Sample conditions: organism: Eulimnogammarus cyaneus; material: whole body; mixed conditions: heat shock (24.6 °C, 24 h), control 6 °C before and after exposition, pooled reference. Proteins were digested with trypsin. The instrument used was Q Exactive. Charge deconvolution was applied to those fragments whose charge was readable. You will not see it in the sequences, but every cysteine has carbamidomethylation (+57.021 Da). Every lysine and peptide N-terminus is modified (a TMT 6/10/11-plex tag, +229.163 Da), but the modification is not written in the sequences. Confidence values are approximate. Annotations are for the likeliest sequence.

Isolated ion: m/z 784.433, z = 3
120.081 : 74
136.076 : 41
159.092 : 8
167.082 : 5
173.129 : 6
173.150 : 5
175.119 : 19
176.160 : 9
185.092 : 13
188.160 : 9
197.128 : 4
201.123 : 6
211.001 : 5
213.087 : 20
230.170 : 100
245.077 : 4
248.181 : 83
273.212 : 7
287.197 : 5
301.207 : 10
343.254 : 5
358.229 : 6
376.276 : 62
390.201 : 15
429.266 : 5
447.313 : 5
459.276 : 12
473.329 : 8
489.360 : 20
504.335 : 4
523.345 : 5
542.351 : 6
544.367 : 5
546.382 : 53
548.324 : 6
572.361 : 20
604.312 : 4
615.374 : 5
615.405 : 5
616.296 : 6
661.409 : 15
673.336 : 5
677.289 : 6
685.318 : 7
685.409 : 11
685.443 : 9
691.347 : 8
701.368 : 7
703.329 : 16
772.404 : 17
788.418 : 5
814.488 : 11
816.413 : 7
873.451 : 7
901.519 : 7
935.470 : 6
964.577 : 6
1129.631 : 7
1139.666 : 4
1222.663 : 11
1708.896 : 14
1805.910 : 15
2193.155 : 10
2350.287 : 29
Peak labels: y1 376.276 | y2 489.360 | y3 546.382 | y4 661.409 | y6 964.577 | y8 1222.663 | b1 301.207 | b2 358.229 | b3 459.276 | b4 572.361 | b5 685.443 | b6 814.488 | b7 901.519 | b9 1129.631 | b14 1805.910 | a1 273.212 | a4 544.367 | immonium F 120.081 | intact tag 230.170
Candidate: AGTLIESIDEEFRN(deam)GLK (99%)
PTMs: deamidation on N14
Bonds covered: 13 of 16
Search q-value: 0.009
Precursor neutral mass: 2350.277 Da
Order taken from the database: I8-D9, F12-R13